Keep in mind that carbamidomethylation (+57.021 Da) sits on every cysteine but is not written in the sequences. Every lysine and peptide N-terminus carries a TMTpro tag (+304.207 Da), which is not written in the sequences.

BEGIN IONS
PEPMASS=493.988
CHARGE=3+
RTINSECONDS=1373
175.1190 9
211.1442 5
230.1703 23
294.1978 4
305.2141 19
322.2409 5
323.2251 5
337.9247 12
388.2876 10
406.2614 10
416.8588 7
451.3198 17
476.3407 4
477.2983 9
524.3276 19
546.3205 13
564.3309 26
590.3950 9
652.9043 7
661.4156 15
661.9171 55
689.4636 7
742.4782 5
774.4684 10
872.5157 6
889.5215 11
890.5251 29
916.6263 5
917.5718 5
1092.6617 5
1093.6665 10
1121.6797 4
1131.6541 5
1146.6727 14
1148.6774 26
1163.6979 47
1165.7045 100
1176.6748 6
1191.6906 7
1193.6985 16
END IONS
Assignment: TASPLVRK
Estimated probability: 99%
Other possibilities: none found
Modified residues: only the fixed ones
Elemental formula: C54[13C]14H120N14[15N]4O17
Monoisotopic mass: 1478.9430 Da
Share of listed intensity explained: 21%
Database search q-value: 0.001
Protein: NADH:ubiquinone oxidoreductase subunit V3 (Ndufv3, G3V644)
Location: 326-333
Species: Rattus norvegicus
Observed mass: 1478.942 Da
Stretches of unproven order: P4-L5, V6-R7
Annotated peaks: {"451.3198": "y1+ +K", "916.6263": "y5+", "406.2614": "b1+ +T", "477.2983": "b2+ +A", "564.3309": "b3+ +S", "774.4684": "b5+ +PL", "590.3950": "y2-NH3+", "689.4636": "y3-NH3+", "546.3205": "b3-H2O+", "305.2141": "tag ion"}

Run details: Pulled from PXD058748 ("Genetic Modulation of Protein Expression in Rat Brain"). Derived from Rattus norvegicus. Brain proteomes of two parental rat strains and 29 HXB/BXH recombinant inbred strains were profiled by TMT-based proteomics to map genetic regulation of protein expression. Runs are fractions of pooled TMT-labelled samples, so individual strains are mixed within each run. Proteins were proteolysed with trypsin. MS/MS on Orbitrap Fusion, fragmentation by HCD.